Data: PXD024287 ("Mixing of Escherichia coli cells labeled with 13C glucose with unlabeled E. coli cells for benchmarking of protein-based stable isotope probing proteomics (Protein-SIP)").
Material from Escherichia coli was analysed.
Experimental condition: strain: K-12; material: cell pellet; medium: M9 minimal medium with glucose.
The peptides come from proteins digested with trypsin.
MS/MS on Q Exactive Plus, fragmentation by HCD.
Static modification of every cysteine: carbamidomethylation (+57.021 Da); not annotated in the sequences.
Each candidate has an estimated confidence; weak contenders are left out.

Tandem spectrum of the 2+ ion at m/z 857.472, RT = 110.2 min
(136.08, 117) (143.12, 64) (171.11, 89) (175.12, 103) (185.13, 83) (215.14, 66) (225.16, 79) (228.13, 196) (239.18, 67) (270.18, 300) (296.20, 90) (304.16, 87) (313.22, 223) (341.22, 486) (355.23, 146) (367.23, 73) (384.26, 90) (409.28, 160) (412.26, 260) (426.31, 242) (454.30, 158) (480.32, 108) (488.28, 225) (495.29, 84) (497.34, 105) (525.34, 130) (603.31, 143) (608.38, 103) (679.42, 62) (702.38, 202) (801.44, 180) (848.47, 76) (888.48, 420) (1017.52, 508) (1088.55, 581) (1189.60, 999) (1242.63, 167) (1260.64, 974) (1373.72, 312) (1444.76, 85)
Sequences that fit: {"LGVALATAESVVDAIER": "confident"}
Modified residues: none; Formula: C74H128N20O26; Calculated monoisotopic mass: 1712.9309 Da; Intensity explained: 83%; Bonds covered: 14 of 16; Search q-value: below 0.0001; Organism: Escherichia coli; Neutral mass: 1712.929 Da
Annotation:
mz,ion
175.12,y1
304.16,y2
488.28,y4
603.31,y5
702.38,y6
801.44,y7
888.48,y8
1017.52,y9
1088.55,y10
1189.60,y11
1260.64,y12
1373.72,y13
1444.76,y14
171.11,b2
270.18,b3
341.22,b4
454.30,b5
525.34,b6
1242.63,y12-H2O
608.38,b7-H2O
679.42,b8-H2O
143.12,a2
313.22,a4
497.34,a6
848.47,p-H2O 2+
185.13,internal AL
228.13,internal GVA
355.23,internal VALA